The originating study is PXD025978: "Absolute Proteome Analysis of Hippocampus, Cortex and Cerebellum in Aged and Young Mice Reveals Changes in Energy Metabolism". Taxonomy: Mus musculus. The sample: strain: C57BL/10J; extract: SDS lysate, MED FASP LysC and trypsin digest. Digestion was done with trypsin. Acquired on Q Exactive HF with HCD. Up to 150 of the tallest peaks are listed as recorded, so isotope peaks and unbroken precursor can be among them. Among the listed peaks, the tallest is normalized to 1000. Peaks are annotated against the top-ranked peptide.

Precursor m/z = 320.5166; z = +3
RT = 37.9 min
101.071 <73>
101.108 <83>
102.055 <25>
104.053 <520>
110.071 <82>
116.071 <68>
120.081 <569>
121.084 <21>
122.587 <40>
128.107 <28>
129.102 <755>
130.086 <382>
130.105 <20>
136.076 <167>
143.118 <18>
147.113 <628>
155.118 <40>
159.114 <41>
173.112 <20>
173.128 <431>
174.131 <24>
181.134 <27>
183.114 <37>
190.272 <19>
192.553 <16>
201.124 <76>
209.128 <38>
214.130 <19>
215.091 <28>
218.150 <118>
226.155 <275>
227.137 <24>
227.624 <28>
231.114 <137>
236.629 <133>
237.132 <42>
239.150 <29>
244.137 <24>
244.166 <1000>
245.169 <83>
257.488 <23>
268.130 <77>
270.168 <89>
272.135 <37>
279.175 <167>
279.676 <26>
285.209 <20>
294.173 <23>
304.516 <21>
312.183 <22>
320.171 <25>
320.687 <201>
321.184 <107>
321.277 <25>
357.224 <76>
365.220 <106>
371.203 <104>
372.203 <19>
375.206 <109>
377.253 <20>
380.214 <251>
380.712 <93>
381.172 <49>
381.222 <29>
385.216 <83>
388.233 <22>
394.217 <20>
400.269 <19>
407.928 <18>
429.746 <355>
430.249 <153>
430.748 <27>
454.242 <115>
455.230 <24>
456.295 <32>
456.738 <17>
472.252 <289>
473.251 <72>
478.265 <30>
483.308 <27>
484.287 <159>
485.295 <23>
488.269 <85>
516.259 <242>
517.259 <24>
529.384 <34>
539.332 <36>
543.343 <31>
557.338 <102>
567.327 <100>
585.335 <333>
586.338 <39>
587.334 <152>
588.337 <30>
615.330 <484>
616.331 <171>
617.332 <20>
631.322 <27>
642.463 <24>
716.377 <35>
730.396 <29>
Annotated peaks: y1 at 147.113; y2 at 244.166; y2^2+ at 122.587; y3 at 375.206; y6^2+ at 380.214; y7^2+ at 429.746; b2 at 201.124; b3 at 357.224; b4 at 472.252; b4^2+ at 236.629; b5 at 585.335; b6 at 716.377; y1-H2O at 129.102; y1-NH3 at 130.086; y2-H2O at 226.155; y2-NH3 at 227.137; b2-H2O at 183.114; b4-H2O at 454.242; b4-NH3 at 455.230; b4-H2O^2+ at 227.624; b5-H2O at 567.327; a2 at 173.128; a5 at 557.338; internal RD at 272.135; internal VRD at 371.203; internal VRDL at 484.287; internal RDLM at 516.259; K immonium at 101.108; M immonium at 104.053; y1-H2O iso1 at 130.105; a2 iso1 at 174.131; b4^2+ iso1 at 237.132; y2 iso1 at 245.169; internal VRD iso1 at 372.203; y6^2+ iso1 at 380.712; y7^2+ iso1 at 430.249; y7^2+ iso2 at 430.748; b4 iso1 at 473.251; internal RDLM iso1 at 517.259; b5 iso1 at 586.338
Peptide call: TVRDLMPK
How sure: 95%
Other candidates: SIRDLMPK (5%)
Modified residues: none
Bond coverage: 7 of 7
Protein: Dynamin-1 (Dnm1, P39053)
Protein positions: 676-683
Observed mass: 958.528 Da
Residues the ladder does not order: none